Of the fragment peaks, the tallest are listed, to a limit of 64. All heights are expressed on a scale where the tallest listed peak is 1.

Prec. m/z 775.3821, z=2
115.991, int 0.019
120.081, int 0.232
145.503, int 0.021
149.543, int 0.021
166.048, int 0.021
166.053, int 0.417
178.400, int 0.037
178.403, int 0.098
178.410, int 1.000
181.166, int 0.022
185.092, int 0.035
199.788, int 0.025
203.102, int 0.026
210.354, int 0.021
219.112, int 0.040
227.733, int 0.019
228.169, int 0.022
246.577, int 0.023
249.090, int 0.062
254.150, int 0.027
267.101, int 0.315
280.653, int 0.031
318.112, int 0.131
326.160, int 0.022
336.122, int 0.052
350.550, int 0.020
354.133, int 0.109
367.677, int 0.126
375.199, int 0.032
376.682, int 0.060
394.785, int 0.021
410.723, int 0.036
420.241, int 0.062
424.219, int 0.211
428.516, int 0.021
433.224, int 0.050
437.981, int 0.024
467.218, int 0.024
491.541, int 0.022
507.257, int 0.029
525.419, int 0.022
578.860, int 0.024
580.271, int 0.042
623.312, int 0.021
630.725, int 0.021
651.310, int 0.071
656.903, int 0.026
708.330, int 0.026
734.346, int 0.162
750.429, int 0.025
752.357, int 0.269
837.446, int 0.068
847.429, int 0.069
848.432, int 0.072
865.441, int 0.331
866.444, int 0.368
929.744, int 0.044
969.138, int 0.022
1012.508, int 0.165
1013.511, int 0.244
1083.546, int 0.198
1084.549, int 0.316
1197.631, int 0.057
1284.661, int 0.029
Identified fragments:
| m/z | ion |
|---|---|
| 120.081 | F immonium |
| 166.053 | y(1) |
| 203.102 | y(2)-64 |
| 219.112 | internal FA |
| 249.090 | y(2)-18 |
| 267.101 | y(2) |
| 336.122 | y(3)-18 |
| 354.133 | y(3) |
| 420.241 | b(1) |
| 467.218 | y(4) |
| 580.271 | b(2) |
| 623.312 | a(3) |
| 651.310 | b(3) |
| 734.346 | b(4)-18 |
| 752.357 | b(4) |
| 837.446 | a(5) |
| 847.429 | b(5)-18 |
| 848.432 | b(5)-18+i |
| 865.441 | b(5) |
| 1012.508 | b(6) |
| 1083.546 | b(7) |
Putative peptide: [+304.2071]-DC[+57.0215]ATIFALSTM[+15.9949] [0.99]
Elemental formula: C60[13C]7H109N13[15N]2O22S2
Monoisotopic mass: 1548.7489 Da
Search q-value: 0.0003
Residues the ladder does not order: none

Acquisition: Organism: Homo sapiens. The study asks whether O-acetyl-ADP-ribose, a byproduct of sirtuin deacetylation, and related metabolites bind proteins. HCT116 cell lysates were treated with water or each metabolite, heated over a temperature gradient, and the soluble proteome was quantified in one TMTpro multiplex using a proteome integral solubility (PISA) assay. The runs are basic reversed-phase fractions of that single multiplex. Recorded for this sample: strain: HCT116; material: cell lysate; extract: soluble fraction after 48-58 °C heat gradient; multiplexed treatments: water control, O-acetyl-ADP-ribose, ADP-ribose, nicotinamide, NAD, AMP (1 mM each). Digest: trypsin. Spectra from Orbitrap Fusion Lumos, fragmentation method HCD.